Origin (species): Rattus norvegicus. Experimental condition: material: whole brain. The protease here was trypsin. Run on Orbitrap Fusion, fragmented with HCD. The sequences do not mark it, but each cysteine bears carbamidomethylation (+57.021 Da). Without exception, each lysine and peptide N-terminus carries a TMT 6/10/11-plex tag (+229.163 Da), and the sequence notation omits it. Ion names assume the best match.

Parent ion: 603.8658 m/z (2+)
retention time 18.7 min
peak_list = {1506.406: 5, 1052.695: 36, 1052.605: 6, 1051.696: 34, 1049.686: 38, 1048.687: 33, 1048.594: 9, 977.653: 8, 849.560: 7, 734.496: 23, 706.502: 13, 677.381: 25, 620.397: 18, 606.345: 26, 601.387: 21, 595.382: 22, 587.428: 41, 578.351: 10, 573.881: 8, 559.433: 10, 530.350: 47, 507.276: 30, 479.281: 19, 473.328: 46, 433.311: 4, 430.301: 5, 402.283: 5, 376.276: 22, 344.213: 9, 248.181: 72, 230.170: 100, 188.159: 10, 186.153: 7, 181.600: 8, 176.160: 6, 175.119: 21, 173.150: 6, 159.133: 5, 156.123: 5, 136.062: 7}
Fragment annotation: [(376.276, "y1"), (530.350, "y3"), (601.387, "y4"), (344.213, "b2"), (507.276, "b3"), (606.345, "b4"), (677.381, "b5"), (479.281, "a3"), (578.351, "a4"), (230.170, "whole tag")]
ID: GGYVAPGK (98%)
Mods: only the fixed ones; Molecular formula: C50[13C]8H93N11[15N]2O14; Bonds covered: 5 of 7; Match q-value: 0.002; Precursor neutral mass: 1205.717 Da; Stretches of unproven order: G1-G2, P6-G7